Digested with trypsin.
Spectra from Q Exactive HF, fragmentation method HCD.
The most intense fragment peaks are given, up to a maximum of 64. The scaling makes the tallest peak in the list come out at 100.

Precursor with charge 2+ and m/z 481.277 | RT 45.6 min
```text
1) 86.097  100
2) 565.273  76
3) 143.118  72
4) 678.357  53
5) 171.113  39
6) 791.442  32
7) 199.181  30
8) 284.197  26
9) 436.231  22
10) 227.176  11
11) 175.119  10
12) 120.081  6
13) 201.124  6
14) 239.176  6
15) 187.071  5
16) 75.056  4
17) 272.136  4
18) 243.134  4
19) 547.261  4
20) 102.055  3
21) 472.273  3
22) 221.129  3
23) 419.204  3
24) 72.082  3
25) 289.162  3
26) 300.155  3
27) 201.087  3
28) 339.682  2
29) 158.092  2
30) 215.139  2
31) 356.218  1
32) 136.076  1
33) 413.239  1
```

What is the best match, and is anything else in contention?
1. GILIEFNR	confident

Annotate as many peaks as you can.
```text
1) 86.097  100 imm L/I
2) 565.273  76 y4
3) 143.118  72 a2
4) 678.357  53 y5
5) 171.113  39 b2
6) 791.442  32 y6
7) 199.181  30 int(IL-CO)
8) 284.197  26 b3
9) 436.231  22 y3
10) 227.176  11 int(IL)
11) 175.119  10 y1
12) 120.081  6 imm F
13) 201.124  6 unknown
14) 239.176  6 unknown
15) 187.071  5 unknown
16) 75.056  4 unknown
17) 272.136  4 y2-NH3
18) 243.134  4 int(IE)
19) 547.261  4 y4-H2O
20) 102.055  3 imm E
21) 472.273  3 prec-H2O^2
22) 221.129  3 unknown
23) 419.204  3 y3-NH3
24) 72.082  3 unknown
25) 289.162  3 y2
26) 300.155  3 unknown
27) 201.087  3 unknown
28) 339.682  2 y5^2
29) 158.092  2 y1-NH3
30) 215.139  2 int(IE-CO)
31) 356.218  1 int(LIE)
32) 136.076  1 unknown
33) 413.239  1 unknown
```

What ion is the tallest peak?
Ion imm L/I is the peak at m/z 86.097: the immonium ion of leucine or isoleucine.